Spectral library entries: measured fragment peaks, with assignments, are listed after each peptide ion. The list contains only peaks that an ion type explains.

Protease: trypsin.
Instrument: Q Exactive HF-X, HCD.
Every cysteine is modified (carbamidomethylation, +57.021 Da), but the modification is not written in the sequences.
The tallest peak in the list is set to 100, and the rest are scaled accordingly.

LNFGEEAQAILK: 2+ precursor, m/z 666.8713
120.083	69	Imm-F
129.104	22	y1-H2O
130.088	12	y1-NH3
147.115	35	y1
200.142	17	a2
205.100	8	internal FG
211.111	25	b2-NH3
228.138	100	b2
234.127	19	internal NF-CO
242.190	8	y2-H2O
260.201	56	y2
262.122	9	internal NF
373.286	10	y3
375.208	8	b3
444.325	14	y4
572.386	11	y5
643.423	22	y6
772.467	31	y7
901.511	18	y8
958.534	65	y9
1105.605	47	y10
Assignment confidence: 0.99

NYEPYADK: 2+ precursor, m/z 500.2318
102.057	8	Imm-E
129.104	22	y1-H2O
130.089	5	y1-NH3
136.078	58	Imm-Y
147.115	10	y1
233.131	6	internal PY-CO
250.122	83	a2
261.091	19	b2-NH3
261.127	9	internal PY
262.143	24	y2
265.122	8	internal YE-CO
278.118	25	b2
293.116	6	internal YE
297.155	9	y5++
332.165	7	internal PYA
333.181	23	y3
350.139	5	internal YAD
390.132	5	b3-NH3
407.161	15	b3
447.194	15	internal PYAD
496.247	14	y4
575.291	5	y5-H2O
593.301	100	y5
704.335	42	y6-H2O
722.347	22	y6
Assignment confidence: 0.99

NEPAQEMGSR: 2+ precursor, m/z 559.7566
101.073	3	Imm-Q
102.057	12	Imm-E
104.055	3	Imm-M
141.105	11	internal PA-CO
169.100	14	internal PA
175.122	6	y1
216.101	45	a2
226.085	19	b2-H2O
244.096	23	b2
297.160	8	internal PAQ
319.176	10	y3
341.151	4	b3
426.204	4	internal EPAQ
429.699	6	y8-NH3++
438.212	85	y8++
450.220	14	y4
579.265	20	y5
690.292	4	y6-NH3
707.324	26	y6
778.362	23	y7
875.416	100	y8
Assignment confidence: 0.99

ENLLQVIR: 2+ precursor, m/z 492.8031
102.057	8	a1
175.122	26	y1
199.183	27	internal LL-CO
200.143	5	internal NL-CO
216.101	5	a2
226.086	27	b2-H2O
227.179	9	internal LL
228.138	5	internal NL
244.096	38	b2
288.207	18	y2
339.171	29	b3-H2O
357.182	11	b3
387.277	40	y3
452.257	7	b4-H2O
497.328	6	y4-H2O
498.311	15	y4-NH3
515.337	100	y4
628.423	70	y5
741.509	31	y6
Assignment confidence: 0.99